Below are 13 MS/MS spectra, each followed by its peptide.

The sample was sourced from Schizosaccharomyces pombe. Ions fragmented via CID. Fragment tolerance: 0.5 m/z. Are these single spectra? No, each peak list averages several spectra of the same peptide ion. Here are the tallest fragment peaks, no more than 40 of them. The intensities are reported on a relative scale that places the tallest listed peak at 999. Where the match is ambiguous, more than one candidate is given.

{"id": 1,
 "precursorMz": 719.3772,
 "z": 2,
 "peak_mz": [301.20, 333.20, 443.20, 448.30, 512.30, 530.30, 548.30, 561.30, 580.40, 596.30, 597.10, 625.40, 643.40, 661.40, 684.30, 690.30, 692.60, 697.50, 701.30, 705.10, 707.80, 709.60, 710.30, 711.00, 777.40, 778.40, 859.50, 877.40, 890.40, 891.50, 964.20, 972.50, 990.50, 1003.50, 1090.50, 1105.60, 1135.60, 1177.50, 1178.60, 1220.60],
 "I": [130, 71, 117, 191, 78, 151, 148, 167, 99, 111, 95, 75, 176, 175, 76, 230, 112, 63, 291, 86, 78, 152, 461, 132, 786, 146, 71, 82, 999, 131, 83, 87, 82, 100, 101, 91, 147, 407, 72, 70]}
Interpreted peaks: 333.20 is y3 +DAK; 448.30 is y4 +D; 561.30 is y5 +L; 690.30 is y6 +E; 777.40 is y7 +S; 890.40 is y8 +L; 1003.50 is y9 +I; 1090.50 is y10 +S; 1177.50 is y11 +S; 548.30 is b5; 661.40 is b6 +L; 877.40 is b8 +SE; 990.50 is b9 +L; 1105.60 is b10 +D; 1220.60 is b11 +D; 580.40 is y11-H2O++; 530.30 is b5-H2O; 643.40 is b6-H2O; 859.50 is b8-H2O; 972.50 is b9-H2O; 710.30 is prec-H2O++; 778.40 is y7 isotope; 891.50 is y8 isotope; 1178.60 is y11 isotope
Matches:
* LFSSILSELDDAK - 99%
Calculated mass: 1436.7399 Da | Protein: General negative regulator of transcription subunit 1 (not1, P87112) | Protein positions: 1715-1727 | Residues the ladder does not order: L1-F2, A12-K13

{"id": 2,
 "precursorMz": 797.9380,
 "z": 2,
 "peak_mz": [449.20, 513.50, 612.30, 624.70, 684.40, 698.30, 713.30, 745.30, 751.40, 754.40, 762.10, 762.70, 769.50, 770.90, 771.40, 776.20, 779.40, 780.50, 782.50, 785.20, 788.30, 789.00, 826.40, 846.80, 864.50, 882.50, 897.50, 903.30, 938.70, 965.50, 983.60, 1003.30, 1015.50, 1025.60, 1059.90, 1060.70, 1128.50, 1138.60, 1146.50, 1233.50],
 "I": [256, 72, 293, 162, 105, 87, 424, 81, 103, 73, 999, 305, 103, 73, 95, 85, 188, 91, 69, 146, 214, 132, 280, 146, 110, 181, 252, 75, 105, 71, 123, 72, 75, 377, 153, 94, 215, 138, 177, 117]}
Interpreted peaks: 449.20 is y4; 612.30 is y5 +Y; 713.30 is y6 +T; 826.40 is y7 +I; 897.50 is y8 +A; 1025.60 is y9 +Q; 513.50 is y9++; 1138.60 is y10 +I; 698.30 is b6; 769.50 is b7 +A; 882.50 is b8 +I; 983.60 is b9 +T; 1146.50 is b10 +Y; 1233.50 is b11 +S; 751.40 is b7-H2O; 864.50 is b8-H2O; 965.50 is b9-H2O; 789.00 is prec-H2O++
Matches:
* LTELIQAITYSQSK - 99%
Calculated mass: 1593.8614 Da | Protein: SWI/SNF and RSC complexes subunit ssr3 (ssr3, Q9P7S3) | Protein positions: 335-348 | Residues the ladder does not order: L1-L4, Q12-K14

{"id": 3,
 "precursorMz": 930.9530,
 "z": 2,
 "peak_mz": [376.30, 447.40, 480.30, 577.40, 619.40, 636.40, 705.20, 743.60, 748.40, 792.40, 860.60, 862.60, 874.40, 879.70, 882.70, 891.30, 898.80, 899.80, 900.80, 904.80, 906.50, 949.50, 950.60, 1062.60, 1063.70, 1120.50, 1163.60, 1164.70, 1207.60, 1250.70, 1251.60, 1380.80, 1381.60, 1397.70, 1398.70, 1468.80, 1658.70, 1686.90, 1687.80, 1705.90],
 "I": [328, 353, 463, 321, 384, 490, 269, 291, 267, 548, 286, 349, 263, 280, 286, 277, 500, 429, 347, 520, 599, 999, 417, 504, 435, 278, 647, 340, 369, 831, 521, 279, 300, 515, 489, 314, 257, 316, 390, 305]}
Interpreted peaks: 480.30 is y4; 636.40 is y5 +R; 879.70 is y7 +NE; 743.60 is y13++; 874.40 is y15++ +FN; 376.30 is b3 +NFN; 447.40 is b4 +A; 1381.60 is b12; 1686.90 is b15 +AYA; 748.40 is y6-NH3; 577.40 is b5-NH3; 1207.60 is b11-H2O; 1687.80 is b15 isotope
Matches:
* NFNAFSTLSNERAYAR - 90%
Calculated mass: 1859.8915 Da | Protein: Large ribosomal subunit protein eL13 (rpl13, O74175) | Protein positions: 172-187 | Residues the ladder does not order: F2-N3, F5-S9, N10-E11, A13-A15

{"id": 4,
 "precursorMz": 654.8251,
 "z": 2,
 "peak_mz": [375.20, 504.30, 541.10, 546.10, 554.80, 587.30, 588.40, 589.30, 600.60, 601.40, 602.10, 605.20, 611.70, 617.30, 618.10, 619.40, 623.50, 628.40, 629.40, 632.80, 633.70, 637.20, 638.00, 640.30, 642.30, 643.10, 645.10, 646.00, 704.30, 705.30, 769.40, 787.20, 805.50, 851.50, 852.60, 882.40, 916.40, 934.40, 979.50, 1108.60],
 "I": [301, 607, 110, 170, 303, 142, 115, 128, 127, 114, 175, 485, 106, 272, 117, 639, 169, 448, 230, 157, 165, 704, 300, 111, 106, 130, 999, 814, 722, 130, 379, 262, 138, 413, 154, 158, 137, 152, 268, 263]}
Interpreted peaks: 375.20 is y3 +NNK; 504.30 is y4 +E; 617.30 is y5 +I; 704.30 is y6 +S; 851.50 is y7 +F; 979.50 is y8 +Q; 1108.60 is y9 +E; 554.80 is y9++; 605.20 is b5; 805.50 is b7 +SI; 934.40 is b8 +E; 587.30 is b5-H2O; 916.40 is b8-H2O; 705.30 is y6 isotope; 852.60 is y7 isotope
Matches:
* SIEQFSIENNK - 99%
Calculated mass: 1307.6357 Da | Protein: Serine/threonine-protein kinase ppk15 (ppk15, Q9P6P3) | Protein positions: 380-390 | Residues the ladder does not order: S1-I2, N9-K11

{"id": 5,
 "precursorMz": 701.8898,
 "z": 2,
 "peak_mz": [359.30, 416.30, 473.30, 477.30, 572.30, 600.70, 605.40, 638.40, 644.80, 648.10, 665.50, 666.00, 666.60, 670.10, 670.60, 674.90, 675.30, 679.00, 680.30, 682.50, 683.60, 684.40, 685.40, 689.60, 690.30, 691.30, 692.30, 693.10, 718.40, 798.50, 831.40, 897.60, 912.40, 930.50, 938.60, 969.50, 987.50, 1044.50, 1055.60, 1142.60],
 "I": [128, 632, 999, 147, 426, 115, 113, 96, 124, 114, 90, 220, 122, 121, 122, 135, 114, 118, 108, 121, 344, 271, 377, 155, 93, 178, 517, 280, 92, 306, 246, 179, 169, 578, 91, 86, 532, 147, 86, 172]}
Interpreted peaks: 359.30 is y3 +PSR; 416.30 is y4 +G; 473.30 is y5 +G; 572.30 is y6 +V; 685.40 is y7 +L; 798.50 is y8 +I; 897.60 is y9 +V; 1055.60 is y11 +SA; 1142.60 is y12 +S; 605.40 is b6; 718.40 is b7 +I; 831.40 is b8 +L; 930.50 is b9 +V; 987.50 is b10 +G; 1044.50 is b11 +G; 912.40 is b9-H2O; 969.50 is b10-H2O
Matches:
* M(+15.99)ISSAVILVGGPSR - 99%
Calculated mass: 1401.7650 Da | Protein: Probable mannose-1-phosphate guanyltransferase (SPBC13G1.02, O60064) | Protein positions: 1-14 | Residues the ladder does not order: M1-I2, S4-A5, P12-R14

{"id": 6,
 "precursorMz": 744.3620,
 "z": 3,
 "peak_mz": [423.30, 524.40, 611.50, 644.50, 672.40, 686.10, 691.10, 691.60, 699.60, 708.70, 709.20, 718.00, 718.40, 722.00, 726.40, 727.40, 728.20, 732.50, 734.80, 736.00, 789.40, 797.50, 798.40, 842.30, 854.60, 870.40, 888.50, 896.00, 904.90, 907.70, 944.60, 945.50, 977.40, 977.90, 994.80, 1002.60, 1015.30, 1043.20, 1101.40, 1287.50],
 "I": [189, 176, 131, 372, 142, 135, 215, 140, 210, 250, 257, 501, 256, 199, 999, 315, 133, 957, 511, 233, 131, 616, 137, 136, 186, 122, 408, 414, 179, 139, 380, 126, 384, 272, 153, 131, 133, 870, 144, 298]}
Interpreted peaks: 423.30 is y3 +YLK; 524.40 is y4 +T; 611.50 is y5 +S; 726.40 is y6 +D; 797.50 is y7 +A; 944.60 is y8 +F; 672.40 is y12++; 722.00 is y13++ +V; 907.70 is y16++ +LEE; 994.80 is y18++ +SS; 789.40 is b8; 888.50 is b9 +V; 1002.60 is b10 +N; 644.50 is b13++ +VDA; 718.00 is b14++ +F; 854.60 is b17++ +ADS; 904.90 is b18++ +T; 1043.20 is b20++ +YL; 870.40 is b9-H2O; 896.00 is b18-H2O++; 977.40 is b19-H2O++; 727.40 is y6 isotope; 798.40 is y7 isotope; 945.50 is y8 isotope
Matches:
* SGVSSLEEVNVDAFADSTYLK - 99%
Calculated mass: 2230.0641 Da | Protein: Protein sly1 (sly1, O74534) | Protein positions: 341-361 | Residues the ladder does not order: S1-V3, L6-E8, V11-A13, Y19-L20

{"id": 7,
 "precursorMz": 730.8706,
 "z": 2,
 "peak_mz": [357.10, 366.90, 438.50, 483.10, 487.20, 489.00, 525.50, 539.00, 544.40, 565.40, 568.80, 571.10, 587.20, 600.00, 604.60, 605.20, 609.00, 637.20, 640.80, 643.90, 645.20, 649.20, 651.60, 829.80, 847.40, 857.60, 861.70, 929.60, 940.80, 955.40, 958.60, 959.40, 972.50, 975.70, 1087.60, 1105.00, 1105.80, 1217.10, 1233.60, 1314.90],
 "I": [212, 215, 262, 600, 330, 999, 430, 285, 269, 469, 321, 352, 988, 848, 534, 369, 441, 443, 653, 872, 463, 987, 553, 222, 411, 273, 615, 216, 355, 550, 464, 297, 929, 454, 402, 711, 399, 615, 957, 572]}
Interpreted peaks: 604.60 is y5; 861.70 is y8 +GAE; 975.70 is y9 +N; 1105.00 is y10 +E; 1233.60 is y11 +E; 857.60 is b8; 972.50 is b9 +D; 1314.90 is b12 +RSV; 1105.80 is y10 isotope
Matches:
* KVEENGAEDRSVK - 99%
Calculated mass: 1459.7267 Da | Protein: Heat shock protein 90 homolog (swo1, P41887) | Protein positions: 624-636 | Residues the ladder does not order: K1-V2, G6-E8, R10-V12

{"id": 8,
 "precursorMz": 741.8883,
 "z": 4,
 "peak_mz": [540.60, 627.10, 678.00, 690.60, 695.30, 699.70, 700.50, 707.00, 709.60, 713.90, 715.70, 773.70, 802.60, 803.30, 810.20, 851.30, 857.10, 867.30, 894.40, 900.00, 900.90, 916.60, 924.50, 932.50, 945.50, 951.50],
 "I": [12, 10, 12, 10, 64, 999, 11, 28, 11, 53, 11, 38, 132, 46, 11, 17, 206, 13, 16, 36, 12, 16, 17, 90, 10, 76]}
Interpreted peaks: 707.00 is y19+++; 773.70 is y21+++ +SL; 802.60 is y22+++ +S; 857.10 is y23+++ +Y; 932.50 is y25+++ +PE; 951.50 is y26+++ +G
Matches:
* LGPEYSSLSAILDHSNNIHAEILETIK - 90%
Calculated mass: 2963.5240 Da | Protein: Probable NAD-specific glutamate dehydrogenase (gdh2, Q9USN5) | Protein positions: 431-457 | Residues the ladder does not order: P3-E4, S7-L8, S9-K27

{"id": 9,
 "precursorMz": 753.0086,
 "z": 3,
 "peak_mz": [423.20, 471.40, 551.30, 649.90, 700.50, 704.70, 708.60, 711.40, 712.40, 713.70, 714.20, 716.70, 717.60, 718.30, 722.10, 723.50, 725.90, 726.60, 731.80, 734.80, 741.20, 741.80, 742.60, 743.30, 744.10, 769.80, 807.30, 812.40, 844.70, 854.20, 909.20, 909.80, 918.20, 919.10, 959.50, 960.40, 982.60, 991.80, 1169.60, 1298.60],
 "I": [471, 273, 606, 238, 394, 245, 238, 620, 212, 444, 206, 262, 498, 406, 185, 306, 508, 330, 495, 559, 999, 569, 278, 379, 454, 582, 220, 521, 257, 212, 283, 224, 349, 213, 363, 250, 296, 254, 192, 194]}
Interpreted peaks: 423.20 is y3 +FTR; 551.30 is y5 +GA; 711.40 is y6 +C(+57.02); 812.40 is y7 +T; 959.50 is y8 +M(+15.99); 1169.60 is b10; 1298.60 is b11 +E; 649.90 is b11++; 723.50 is b12++ +M(+15.99); 854.20 is b14++ +TC(+57.02); 918.20 is b16++ +GA; 991.80 is b17++ +F; 722.10 is y12-H2O++; 909.20 is b16-H2O++; 982.60 is b17-H2O++; 712.40 is y6 isotope; 960.40 is y8 isotope
Matches:
* KPILSEEQDEEM(+15.99)TC(+57.02)GAFTR - 90%
Calculated mass: 2256.0038 Da | Protein: Uncharacterized WD repeat-containing protein C1A6.02 (SPAC1A6.02, O13856) | Protein positions: 181-199 | Residues the ladder does not order: K1-E10, G15-A16, T18-R19

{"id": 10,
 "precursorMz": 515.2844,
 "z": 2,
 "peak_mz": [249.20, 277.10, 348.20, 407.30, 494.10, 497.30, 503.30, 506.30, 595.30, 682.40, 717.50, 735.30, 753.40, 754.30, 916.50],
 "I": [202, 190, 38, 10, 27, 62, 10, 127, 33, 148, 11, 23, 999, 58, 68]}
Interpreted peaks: 407.30 is y3 +FLK; 682.40 is y6 +STS; 753.40 is y7 +A; 916.50 is y8 +Y; 277.10 is b2 +IY; 348.20 is b3 +A; 735.30 is y7-H2O; 249.20 is a2; 506.30 is prec-H2O++; 754.30 is y7 isotope
Matches:
* IYASTSFLK - 99%
Calculated mass: 1028.5542 Da | Protein: Putative glycine dehydrogenase (decarboxylating), mitochondrial (gcv2, Q09785) | Protein positions: 427-435 | Residues the ladder does not order: S4-S6, F7-K9

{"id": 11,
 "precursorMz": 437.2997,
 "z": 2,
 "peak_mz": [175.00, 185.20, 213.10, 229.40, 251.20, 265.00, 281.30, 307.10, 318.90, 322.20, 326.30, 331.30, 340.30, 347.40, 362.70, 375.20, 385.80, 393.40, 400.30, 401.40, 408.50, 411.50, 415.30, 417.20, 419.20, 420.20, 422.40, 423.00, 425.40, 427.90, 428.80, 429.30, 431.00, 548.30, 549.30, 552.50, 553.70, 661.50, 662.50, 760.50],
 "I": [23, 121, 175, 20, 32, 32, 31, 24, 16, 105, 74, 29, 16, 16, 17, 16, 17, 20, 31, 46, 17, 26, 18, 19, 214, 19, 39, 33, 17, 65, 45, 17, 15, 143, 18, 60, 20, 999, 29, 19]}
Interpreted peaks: 175.00 is y1 +R; 322.20 is y2 +F; 548.30 is y4 +LL; 661.50 is y5 +L; 331.30 is y5++; 213.10 is b2 +IV; 326.30 is b3 +L; 552.50 is b5 +LL; 185.20 is a2; 549.30 is y4 isotope; 662.50 is y5 isotope
Matches:
* IVLLLFR - 98%
Calculated mass: 872.5848 Da | Protein: Mating-type switching protein swi1 (swi1, Q9UUM2) | Protein positions: 168-174 | Residues the ladder does not order: I1-V2

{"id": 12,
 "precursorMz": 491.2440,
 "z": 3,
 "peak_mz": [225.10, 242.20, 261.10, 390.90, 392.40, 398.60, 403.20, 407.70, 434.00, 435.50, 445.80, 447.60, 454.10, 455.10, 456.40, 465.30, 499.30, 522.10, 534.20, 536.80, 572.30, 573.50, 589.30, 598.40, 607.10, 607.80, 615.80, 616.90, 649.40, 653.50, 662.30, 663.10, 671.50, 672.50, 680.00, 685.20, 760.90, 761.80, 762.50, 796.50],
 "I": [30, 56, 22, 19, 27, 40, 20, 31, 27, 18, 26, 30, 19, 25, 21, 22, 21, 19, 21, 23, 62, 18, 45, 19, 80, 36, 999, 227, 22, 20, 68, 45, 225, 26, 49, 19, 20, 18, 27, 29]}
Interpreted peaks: 261.10 is y2 +NK; 499.30 is y4 +TH; 407.70 is y6++ +EW; 465.30 is y7++ +D; 572.30 is y9++ +TL; 615.80 is y10++ +S; 680.00 is y11++ +Q; 242.20 is b2 +LQ
Matches:
* LQSTLDEWTHNK - 99%
Calculated mass: 1470.7103 Da | Protein: Monothiol glutaredoxin-3 (grx3, Q9Y7N3) | Protein positions: 148-159 | Residues the ladder does not order: T4-L5, E7-W8, T9-H10, N11-K12

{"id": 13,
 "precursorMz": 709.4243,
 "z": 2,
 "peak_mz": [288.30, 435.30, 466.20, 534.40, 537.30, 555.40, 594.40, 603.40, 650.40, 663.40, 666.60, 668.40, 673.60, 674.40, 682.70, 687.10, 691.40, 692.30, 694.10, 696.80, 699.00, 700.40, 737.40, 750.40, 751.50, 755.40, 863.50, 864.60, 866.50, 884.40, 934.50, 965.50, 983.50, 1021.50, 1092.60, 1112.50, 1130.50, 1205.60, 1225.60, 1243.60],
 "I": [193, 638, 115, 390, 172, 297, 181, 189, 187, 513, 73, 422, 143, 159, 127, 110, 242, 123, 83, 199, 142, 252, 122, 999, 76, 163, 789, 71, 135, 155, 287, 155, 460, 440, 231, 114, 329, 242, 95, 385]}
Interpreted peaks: 288.30 is y2 +LR; 435.30 is y3 +F; 534.40 is y4 +V; 663.40 is y5 +E; 750.40 is y6 +S; 863.50 is y7 +I; 934.50 is y8 +A; 1021.50 is y9 +S; 1092.60 is y10 +A; 1205.60 is y11 +L; 603.40 is y11++; 555.40 is b6; 668.40 is b7 +I; 755.40 is b8 +S; 884.40 is b9 +E; 983.50 is b10 +V; 1130.50 is b11 +F; 1243.60 is b12 +L; 594.40 is y11-H2O++; 466.20 is b5-H2O; 537.30 is b6-H2O; 650.40 is b7-H2O; 737.40 is b8-H2O; 866.50 is b9-H2O; 965.50 is b10-H2O; 1225.60 is b12-H2O; 700.40 is prec-H2O++; 751.50 is y6 isotope; 864.60 is y7 isotope
Matches:
* LVLASAISEVFLR - 99%
Calculated mass: 1416.8341 Da | Protein: Uncharacterized GTP-binding protein C428.15 (SPBC428.15, O94362) | Protein positions: 251-263 | Residues the ladder does not order: L1-V2